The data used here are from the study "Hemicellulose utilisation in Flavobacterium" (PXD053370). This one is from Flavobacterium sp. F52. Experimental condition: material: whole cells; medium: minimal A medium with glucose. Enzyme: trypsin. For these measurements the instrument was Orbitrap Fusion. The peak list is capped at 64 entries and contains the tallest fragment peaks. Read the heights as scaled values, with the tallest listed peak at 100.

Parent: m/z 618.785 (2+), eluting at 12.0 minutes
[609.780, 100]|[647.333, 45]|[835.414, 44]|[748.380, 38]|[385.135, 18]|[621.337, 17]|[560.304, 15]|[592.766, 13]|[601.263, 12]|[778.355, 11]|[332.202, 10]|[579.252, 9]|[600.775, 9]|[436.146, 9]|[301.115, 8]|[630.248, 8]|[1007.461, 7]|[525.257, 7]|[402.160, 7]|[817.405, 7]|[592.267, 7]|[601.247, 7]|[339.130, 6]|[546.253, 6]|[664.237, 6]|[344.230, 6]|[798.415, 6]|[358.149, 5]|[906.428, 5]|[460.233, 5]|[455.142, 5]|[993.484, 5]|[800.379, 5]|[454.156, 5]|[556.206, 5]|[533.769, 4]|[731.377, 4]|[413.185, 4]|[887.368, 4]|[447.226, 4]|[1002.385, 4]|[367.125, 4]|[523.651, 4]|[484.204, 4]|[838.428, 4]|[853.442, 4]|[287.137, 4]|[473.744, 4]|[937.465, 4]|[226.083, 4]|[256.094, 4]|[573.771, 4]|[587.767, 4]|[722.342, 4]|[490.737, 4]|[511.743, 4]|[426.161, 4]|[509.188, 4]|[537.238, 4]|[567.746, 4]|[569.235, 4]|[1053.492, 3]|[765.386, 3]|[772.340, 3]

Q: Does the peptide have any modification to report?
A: No, there is none to report.

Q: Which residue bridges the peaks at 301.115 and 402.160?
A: The peaks are 101.045 apart, matching threonine (T) with residue mass 101.048.

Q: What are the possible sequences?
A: QDGTSTSLDNAK (confidence 99%)

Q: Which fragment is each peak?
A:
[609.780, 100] parent-H2O(2+)|[647.333, 45] y6|[835.414, 44] y8|[748.380, 38] y7|[385.135, 18] b4-NH3|[621.337, 17] n/a|[560.304, 15] y5|[592.766, 13] n/a|[601.263, 12] n/a|[778.355, 11] n/a|[332.202, 10] n/a|[579.252, 9] n/a|[600.775, 9] n/a|[436.146, 9] n/a|[301.115, 8] b3|[630.248, 8] n/a|[1007.461, 7] n/a|[525.257, 7] n/a|[402.160, 7] b4|[817.405, 7] y8-H2O|[592.267, 7] n/a|[601.247, 7] n/a|[339.130, 6] n/a|[546.253, 6] y11-NH3(2+)|[664.237, 6] n/a|[344.230, 6] n/a|[798.415, 6] n/a|[358.149, 5] n/a|[906.428, 5] n/a|[460.233, 5] n/a|[455.142, 5] n/a|[993.484, 5] y10|[800.379, 5] n/a|[454.156, 5] n/a|[556.206, 5] n/a|[533.769, 4] n/a|[731.377, 4] n/a|[413.185, 4] n/a|[887.368, 4] b9-H2O|[447.226, 4] y4|[1002.385, 4] b10-NH3|[367.125, 4] n/a|[523.651, 4] n/a|[484.204, 4] n/a|[838.428, 4] n/a|[853.442, 4] n/a|[287.137, 4] n/a|[473.744, 4] n/a|[937.465, 4] n/a|[226.083, 4] b2-H2O|[256.094, 4] n/a|[573.771, 4] n/a|[587.767, 4] n/a|[722.342, 4] n/a|[490.737, 4] n/a|[511.743, 4] n/a|[426.161, 4] n/a|[509.188, 4] n/a|[537.238, 4] n/a|[567.746, 4] n/a|[569.235, 4] n/a|[1053.492, 3] n/a|[765.386, 3] n/a|[772.340, 3] b8-H2O